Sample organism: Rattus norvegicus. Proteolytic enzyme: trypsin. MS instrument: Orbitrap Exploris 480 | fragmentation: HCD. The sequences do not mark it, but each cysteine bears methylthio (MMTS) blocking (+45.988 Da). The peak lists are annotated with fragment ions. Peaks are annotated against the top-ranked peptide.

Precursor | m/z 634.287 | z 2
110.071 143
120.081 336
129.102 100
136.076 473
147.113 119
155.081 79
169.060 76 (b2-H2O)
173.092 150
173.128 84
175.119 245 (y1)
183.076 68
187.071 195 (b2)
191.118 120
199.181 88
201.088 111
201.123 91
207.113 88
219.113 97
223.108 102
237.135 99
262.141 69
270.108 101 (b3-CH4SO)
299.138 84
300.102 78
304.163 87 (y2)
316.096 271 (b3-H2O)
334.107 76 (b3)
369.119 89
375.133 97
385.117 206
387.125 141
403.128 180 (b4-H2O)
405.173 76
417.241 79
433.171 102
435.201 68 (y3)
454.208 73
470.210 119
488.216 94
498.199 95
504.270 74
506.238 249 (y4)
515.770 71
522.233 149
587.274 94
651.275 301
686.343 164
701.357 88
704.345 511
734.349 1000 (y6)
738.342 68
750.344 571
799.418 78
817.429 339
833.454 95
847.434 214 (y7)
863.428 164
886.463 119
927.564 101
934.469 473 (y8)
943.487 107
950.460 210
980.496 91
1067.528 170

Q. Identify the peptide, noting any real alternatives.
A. EGM(ox)SIVEAMER
Confidence: 0.98
Another precursor seems to contribute: EASYIAEELDK, charge 2, m/z 634.31; its peaks: 147.11 = y1 | 201.09 = b2 | 262.14 = y2 | 504.27 = y4 | 704.35 = y6 | 817.43 = y7 | 980.50 = y8 | 1067.53 = y9